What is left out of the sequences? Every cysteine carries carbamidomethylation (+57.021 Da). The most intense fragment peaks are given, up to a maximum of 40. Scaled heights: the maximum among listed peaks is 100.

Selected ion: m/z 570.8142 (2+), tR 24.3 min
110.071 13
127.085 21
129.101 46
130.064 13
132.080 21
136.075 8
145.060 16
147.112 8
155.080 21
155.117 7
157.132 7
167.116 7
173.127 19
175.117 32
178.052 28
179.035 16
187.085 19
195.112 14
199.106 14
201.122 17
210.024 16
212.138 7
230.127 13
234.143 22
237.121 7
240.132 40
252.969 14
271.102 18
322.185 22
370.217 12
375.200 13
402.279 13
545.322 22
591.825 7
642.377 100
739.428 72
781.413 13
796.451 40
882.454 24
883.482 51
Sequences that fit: {"GSLSGPPPTISK": 0.99}
Chemical formula: C50H85N13O17 | Calculated monoisotopic mass: 1139.6186 Da | Intensity explained: 62% | Cleavages seen: 8 of 11 | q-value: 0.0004 | Source protein: DNA-binding protein HU 2 (hup2, P0A3H7) | Protein positions: 107-118 | Organism: Streptomyces coelicolor | Precursor neutral mass: 1139.614 Da
Fragment ions: 127.085 is internal GP-CO; 129.101 is y1-H2O; 145.060 is b2; 147.112 is y1; 155.080 is internal GP; 167.116 is internal PP-CO; 173.127 is internal SL-CO; 195.112 is internal PP; 199.106 is internal PT; 201.122 is internal SL; 234.143 is y2; 240.132 is b3-H2O; 370.217 is y7^2; 545.322 is y5; 642.377 is y6; 739.428 is y7; 796.451 is y8; 883.482 is y9

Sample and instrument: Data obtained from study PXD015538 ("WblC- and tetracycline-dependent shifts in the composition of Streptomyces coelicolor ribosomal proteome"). The sample was prepared from Streptomyces coelicolor A3(2). Sample details: strain: A3(2); material: 70S ribosome fraction; genotype: wblC deletion mutant; treatment: tetracycline; dose: 0.25 µg/ml; time: 2 h. The proteins were cleaved with trypsin. Peptides were fragmented with HCD and the spectra were recorded on Q Exactive.